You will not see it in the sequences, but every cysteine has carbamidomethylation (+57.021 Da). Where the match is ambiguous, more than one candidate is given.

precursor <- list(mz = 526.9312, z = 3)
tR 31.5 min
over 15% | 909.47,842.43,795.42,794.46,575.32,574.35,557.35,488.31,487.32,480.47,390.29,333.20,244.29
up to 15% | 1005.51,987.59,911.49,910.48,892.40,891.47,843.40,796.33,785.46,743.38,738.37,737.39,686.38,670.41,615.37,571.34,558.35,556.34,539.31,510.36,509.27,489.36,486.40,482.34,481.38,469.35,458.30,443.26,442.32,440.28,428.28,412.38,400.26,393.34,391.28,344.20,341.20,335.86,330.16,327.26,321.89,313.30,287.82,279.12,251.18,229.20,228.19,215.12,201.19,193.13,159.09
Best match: VKVDDLDGYSPGWK (99%)
Modified residues: none
Chemical formula: C72H107N17O23
Theoretical neutral mass: 1577.7726 Da
Precursor error: -0.5 ppm
Share of listed intensity explained: 72%
Bonds covered: 11 of 13
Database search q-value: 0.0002
Neutral mass: 1577.772 Da
What each peak is: immonium W 159.09; b2 228.19; y4(2+) 244.29; b5(2+) 279.12; y5(2+) 287.82; b3 327.26; y2 333.20; b6(2+) 335.86; y3 390.29; y3 isotope 391.28; b7(2+) 393.34; b4 442.32; y4-18 469.35; y4 487.32; y4 isotope 488.31; b5-18 539.31; y5-18 556.34; b5 557.35; b5 isotope 558.35; y5 574.35; y5 isotope 575.32; b6 670.41; y6 737.39; b7 785.46; y7 794.46; y7 isotope 795.42; b8 842.43; b8 isotope 843.40; y8-18 891.47; y8 909.47; y8 isotope 910.48; b9-18 987.59; b9 1005.51

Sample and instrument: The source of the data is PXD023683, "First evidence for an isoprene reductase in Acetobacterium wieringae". An anaerobic enrichment culture dominated by Acetobacterium wieringae (with a minor Comamonas sp.) was grown on H2/bicarbonate with or without isoprene to find proteins involved in isoprene reduction to methylbutene. Label-free comparative metaproteomics of replicate cultures from both conditions was combined with metagenome-assembled genomes. Recorded for this sample: organism: enrichment culture (Acetobacterium wieringae and Comamonas sp.); material: cells; medium: H2/bicarbonate minimal medium; treatment: isoprene; time: 10 days. The peptides come from proteins digested with trypsin. Acquisition details: instrument Orbitrap Fusion Lumos, fragmentation HCD. Fragment tolerance: 0.5 m/z.